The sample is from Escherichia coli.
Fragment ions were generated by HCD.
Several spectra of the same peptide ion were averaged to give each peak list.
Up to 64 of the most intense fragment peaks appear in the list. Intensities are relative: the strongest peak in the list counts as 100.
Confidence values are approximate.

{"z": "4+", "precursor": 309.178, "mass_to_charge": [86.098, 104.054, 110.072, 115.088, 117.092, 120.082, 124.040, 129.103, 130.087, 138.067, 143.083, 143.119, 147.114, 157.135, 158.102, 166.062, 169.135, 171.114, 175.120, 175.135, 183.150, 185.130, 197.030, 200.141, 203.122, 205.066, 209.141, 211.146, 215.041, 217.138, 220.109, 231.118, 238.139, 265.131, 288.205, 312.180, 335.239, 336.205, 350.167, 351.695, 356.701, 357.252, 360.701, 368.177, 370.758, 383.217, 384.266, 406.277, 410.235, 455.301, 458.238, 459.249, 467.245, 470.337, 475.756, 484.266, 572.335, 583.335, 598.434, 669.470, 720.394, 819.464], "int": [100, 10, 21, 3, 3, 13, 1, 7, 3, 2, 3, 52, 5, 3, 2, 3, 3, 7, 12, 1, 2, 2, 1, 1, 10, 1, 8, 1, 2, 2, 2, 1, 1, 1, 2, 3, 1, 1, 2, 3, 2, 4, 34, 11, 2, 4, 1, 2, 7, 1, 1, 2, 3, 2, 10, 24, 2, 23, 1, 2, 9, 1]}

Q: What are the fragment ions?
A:
imm(L/I) 86.098
imm(M) 104.054
imm(H) 110.072
a2 143.119
b2 171.114
y1 175.120
int. MV-CO 203.122
int. MV 231.118
y2 312.180
int. VHV 336.205
y6-H2O++ 351.695
y6++ 360.701
int. MVH 368.177
y3 383.217
y7++ 410.235
int. MVHV 467.245
y8++ 475.756
y4 484.266
y5 583.335
y6 720.394
y7 819.464

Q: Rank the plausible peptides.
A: LGLMVHVTAHR
Match probability: 99%

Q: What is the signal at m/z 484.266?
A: For m/z 484.266, the assignment is y4: the last 4 residues (TAHR), charge 1+.

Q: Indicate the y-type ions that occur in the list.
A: y1, y2, y3, y4, y5, y6, y7 and y8.

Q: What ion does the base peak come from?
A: Ion: imm(L/I). m/z: 86.098. Corresponds to the immonium ion of leucine or isoleucine.